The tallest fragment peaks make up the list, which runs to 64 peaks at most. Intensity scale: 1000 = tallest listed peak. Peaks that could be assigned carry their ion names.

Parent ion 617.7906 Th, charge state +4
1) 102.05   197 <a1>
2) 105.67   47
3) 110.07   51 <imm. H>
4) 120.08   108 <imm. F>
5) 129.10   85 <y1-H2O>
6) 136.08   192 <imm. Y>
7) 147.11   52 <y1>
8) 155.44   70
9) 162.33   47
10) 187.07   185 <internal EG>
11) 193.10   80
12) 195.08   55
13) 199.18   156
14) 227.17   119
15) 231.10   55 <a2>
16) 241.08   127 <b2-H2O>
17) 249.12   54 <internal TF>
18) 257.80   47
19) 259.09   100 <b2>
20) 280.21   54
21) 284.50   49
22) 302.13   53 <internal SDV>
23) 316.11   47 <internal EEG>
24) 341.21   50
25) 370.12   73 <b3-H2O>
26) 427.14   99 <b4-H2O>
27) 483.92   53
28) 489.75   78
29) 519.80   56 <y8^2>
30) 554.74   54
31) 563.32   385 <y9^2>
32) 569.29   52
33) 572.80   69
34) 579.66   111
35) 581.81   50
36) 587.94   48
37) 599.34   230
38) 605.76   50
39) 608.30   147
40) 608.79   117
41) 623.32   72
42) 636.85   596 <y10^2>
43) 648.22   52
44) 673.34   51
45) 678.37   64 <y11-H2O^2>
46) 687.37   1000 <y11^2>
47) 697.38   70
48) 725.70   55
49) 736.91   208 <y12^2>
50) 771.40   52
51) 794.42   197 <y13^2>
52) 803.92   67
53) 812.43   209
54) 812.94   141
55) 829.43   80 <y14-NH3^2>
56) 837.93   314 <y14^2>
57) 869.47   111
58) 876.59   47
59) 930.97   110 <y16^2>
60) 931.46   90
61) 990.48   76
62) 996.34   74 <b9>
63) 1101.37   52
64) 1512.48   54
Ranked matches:
* EEEGYGESDVTFSVNQHRRTK (99%)
Formula: C103H158N32O39
Theoretical neutral mass: 2467.1364 Da
Share of listed intensity explained: 60%
Bond coverage: 10 of 20
Source protein: Synemin (SYNM, O15061)
Location: 786-806
Protein's organism: Homo sapiens
Observed mass: 2467.133 Da
Residues whose order the peaks leave open: E3-Y5, G6-E7, V14-T20

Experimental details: The sample is from Homo sapiens. Proteins were subjected to digestion with trypsin. The data were collected using HCD fragmentation.